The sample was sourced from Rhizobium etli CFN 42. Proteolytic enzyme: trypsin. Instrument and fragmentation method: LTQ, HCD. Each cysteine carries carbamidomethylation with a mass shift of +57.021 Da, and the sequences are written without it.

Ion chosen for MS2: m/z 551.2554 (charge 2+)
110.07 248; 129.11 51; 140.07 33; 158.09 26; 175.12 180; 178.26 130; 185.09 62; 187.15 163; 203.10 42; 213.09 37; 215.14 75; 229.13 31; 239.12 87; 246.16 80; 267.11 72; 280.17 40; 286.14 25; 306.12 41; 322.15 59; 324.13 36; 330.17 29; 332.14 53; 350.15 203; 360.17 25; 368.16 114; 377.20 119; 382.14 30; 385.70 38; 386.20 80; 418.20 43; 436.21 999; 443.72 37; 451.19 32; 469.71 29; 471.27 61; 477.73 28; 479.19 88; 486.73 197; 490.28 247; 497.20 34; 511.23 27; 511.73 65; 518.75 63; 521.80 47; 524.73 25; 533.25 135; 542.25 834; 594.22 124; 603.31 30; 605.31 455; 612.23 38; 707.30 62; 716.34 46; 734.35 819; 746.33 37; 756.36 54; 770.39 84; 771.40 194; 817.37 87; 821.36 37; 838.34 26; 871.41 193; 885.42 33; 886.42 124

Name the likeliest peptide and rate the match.
ETHEDIMAR (prob. 0.99)

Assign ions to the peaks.
| m/z | ion |
|---|---|
| 110.07 | imm H |
| 158.09 | y(1)-NH3 |
| 175.12 | y(1) |
| 203.10 | a(2) |
| 213.09 | b(2)-H2O |
| 229.13 | y(2)-NH3 |
| 239.12 | int. TH |
| 246.16 | y(2) |
| 267.11 | int. HE |
| 350.15 | b(3)-H2O |
| 360.17 | y(3)-NH3 |
| 368.16 | b(3) |
| 377.20 | y(3) |
| 382.14 | int. HED |
| 436.21 | y(7)^2+ |
| 477.73 | y(8)-H2O^2+ |
| 479.19 | b(4)-H2O |
| 486.73 | y(8)^2+ |
| 490.28 | y(4) |
| 497.20 | b(4) |
| 542.25 | precursor-H2O^2+ |
| 594.22 | b(5)-H2O |
| 605.31 | y(5) |
| 612.23 | b(5) |
| 707.30 | b(6)-H2O |
| 716.34 | y(6)-H2O |
| 734.35 | y(6) |
| 838.34 | b(7)-H2O |
| 871.41 | y(7) |
Another precursor seems to contribute: DAVACDPQAR, 2+, precursor 551.75. Ions: b(3) 286.14, y(4) 471.27, y(6) 746.33, y(7) 817.37